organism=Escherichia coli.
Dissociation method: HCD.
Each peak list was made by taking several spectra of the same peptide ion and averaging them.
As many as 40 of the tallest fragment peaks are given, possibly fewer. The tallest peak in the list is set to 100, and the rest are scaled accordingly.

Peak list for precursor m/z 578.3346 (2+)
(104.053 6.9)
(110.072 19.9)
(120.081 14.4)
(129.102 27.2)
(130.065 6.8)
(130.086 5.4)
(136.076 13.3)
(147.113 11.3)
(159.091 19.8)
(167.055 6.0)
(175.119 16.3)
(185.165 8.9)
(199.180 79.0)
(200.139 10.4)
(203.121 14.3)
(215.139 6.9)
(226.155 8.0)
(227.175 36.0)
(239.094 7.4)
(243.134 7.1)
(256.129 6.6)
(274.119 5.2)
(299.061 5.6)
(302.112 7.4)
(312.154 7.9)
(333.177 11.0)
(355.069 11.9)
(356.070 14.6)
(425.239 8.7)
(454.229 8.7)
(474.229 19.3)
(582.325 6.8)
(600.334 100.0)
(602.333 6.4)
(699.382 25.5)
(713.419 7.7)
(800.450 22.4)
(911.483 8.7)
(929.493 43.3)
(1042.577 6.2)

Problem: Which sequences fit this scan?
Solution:
* LLESIPGIGEK	99%

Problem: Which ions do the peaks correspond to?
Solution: 600.334 y6; 199.180 a2; 929.493 y9; 227.175 b2; 129.102 y1-H2O; 800.450 y8; 147.113 y1; 333.177 y3; 425.239 b4-H2O; 454.229 internal-PGIGE; 911.483 y9-H2O; 713.419 y7; 243.134 internal-LE; 215.139 internal-LE-CO; 582.325 y6-H2O; 1042.577 y10; 130.086 y1-NH3

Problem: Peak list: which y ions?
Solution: y1, y3, y6, y7, y8, y9 and y10.

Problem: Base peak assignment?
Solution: The ion y6 gives the peak at m/z 600.334; it corresponds to the last 6 residues (PGIGEK), charge 1+.

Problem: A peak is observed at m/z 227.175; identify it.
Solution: Assignment for m/z 227.175: b2, i.e. the first 2 residues (LL), charge 1+.